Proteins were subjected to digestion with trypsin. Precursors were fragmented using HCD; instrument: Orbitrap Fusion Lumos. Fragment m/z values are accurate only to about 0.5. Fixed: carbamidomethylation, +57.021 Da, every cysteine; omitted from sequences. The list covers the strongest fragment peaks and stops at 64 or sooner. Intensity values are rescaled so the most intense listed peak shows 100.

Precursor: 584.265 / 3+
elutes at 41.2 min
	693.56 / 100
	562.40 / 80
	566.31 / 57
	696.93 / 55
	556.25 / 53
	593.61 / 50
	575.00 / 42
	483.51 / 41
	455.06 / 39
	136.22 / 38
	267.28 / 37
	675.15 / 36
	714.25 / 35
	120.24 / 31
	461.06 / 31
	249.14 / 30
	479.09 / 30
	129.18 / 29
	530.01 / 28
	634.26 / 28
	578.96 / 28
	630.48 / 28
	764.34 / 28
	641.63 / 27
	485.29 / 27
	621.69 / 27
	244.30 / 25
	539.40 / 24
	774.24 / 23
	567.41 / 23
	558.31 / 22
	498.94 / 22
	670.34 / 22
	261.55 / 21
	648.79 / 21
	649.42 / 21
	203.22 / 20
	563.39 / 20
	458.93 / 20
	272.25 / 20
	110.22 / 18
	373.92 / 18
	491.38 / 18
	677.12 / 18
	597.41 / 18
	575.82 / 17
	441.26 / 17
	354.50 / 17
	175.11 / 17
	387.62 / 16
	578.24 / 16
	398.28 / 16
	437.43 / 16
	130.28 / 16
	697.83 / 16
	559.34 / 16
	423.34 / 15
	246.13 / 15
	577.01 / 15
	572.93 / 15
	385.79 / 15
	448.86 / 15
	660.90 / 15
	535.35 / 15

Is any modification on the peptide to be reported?
No, none to report.

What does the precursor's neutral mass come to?
1749.773 Da. Working: subtract the proton mass 1.00728 from the m/z, then multiply by 3.

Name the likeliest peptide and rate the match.
#1 KEEEEEAAAAMATEGGK (99%)

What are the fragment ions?
129.18 [y1-H2O], 423.34 [b7 2+], 458.93 [b8 2+], 491.38 [y5], 530.01 [b10 2+], 562.40 [y6], 563.39 [y6 isotope], 693.56 [y7], 764.34 [y8], 774.24 [b6 or b15 2+]

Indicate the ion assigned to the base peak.
That's y7 at m/z 693.56, in other words the last 7 residues (MATEGGK), charge 1+.

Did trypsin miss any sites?
1, C-terminal to K1.